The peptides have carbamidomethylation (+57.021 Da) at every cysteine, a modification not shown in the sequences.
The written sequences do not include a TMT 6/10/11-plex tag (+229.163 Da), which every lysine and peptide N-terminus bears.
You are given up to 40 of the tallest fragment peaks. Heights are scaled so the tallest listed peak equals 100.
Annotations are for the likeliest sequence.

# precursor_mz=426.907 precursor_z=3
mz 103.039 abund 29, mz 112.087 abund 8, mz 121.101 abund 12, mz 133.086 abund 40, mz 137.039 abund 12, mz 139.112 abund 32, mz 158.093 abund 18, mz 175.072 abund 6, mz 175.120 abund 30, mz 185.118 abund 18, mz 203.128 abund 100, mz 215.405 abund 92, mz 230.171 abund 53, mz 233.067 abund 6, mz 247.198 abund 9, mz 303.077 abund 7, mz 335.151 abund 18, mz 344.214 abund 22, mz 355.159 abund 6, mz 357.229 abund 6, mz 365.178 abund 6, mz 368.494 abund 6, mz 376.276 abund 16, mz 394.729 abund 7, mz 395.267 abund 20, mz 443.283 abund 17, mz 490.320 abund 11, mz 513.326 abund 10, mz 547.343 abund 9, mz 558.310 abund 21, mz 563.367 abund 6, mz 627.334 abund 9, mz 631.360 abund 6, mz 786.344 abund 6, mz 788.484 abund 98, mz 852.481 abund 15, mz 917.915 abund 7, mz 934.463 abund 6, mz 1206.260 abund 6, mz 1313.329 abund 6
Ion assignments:
| m/z | ion |
|---|---|
| 376.276 | y1 +K |
| 490.320 | y2 +N |
| 547.343 | y3 +G |
| 344.214 | b1 +N |
| 443.283 | b2 +V |
| 558.310 | b3 +D |
| 627.334 | b4-H2O |
| 230.171 | tag ion |
Call: NVDSSGNK, 0.90
Modified residues: only the fixed ones
Calculated monoisotopic mass: 1277.6981 Da
Intensity explained: 20%
Bonds covered: 6 of 7
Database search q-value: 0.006
Protein's organism: Homo sapiens
Precursor neutral mass: 1277.699 Da

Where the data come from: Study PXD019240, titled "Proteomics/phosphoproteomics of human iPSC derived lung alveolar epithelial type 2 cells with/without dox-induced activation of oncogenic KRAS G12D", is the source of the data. Sampled organism(s): Homo sapiens. The sample: strain: iPSC line with NKX2-1 GFP and SFTPC tdTomato reporters; material: iPSC-derived alveolar epithelial type 2 cells; genotype: doxycycline-inducible KRAS G12D in AAVS1; extract: whole proteome; tmt mix: doxycycline vs vehicle. Cleavage enzyme: trypsin. Recorded on Q Exactive HF-X. Processing: isotope clusters collapsed and converted to charge 1; other peaks left as measured.